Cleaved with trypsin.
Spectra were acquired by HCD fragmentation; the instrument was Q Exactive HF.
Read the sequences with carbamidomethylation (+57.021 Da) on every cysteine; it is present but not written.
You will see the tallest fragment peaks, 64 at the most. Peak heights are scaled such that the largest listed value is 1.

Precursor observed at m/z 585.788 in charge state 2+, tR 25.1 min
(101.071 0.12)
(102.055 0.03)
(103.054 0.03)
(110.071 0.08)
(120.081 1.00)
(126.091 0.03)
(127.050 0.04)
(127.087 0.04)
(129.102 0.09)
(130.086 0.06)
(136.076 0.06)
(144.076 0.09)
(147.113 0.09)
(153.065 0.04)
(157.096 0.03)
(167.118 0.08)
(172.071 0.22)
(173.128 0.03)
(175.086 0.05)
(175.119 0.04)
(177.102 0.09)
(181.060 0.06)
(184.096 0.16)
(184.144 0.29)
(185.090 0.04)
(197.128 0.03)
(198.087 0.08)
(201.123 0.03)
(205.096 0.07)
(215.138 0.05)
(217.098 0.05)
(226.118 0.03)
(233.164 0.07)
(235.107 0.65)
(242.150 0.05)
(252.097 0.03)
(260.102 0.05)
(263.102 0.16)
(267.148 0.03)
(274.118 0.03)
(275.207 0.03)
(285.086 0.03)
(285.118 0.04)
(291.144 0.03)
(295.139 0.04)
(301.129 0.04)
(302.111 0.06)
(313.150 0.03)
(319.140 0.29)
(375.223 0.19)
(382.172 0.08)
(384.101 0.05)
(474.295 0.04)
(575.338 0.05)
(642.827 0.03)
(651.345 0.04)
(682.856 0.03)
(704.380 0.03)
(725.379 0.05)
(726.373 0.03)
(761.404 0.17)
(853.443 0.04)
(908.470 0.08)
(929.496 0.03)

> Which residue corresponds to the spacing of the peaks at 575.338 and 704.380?
Gap of 129.042 observed, consistent with residue mass 129.043 for glutamate (E).

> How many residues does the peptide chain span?
9 amino acid residues.

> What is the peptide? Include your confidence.
DFFGETVK[Succinyl]K
Certainty: 0.99

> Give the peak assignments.
  120.08 immonium F
  235.11 a2
  375.22 y2
  761.40 y6
  263.10 b2
  129.10 y1-H2O
  147.11 y1
  177.10 int(FG-CO)
  382.17 a3
  908.47 y7
  205.10 int(FG)
  130.09 y1-NH3
  575.34 y4
  474.30 y3
  102.06 immonium E
  201.12 int(TV)
  704.38 y5
  173.13 int(TV-CO)

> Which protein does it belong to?
Glutathione S-transferase kappa 1 (Gstk1, Q9DCM2), residues 86 to 94.

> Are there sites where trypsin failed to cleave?
None present.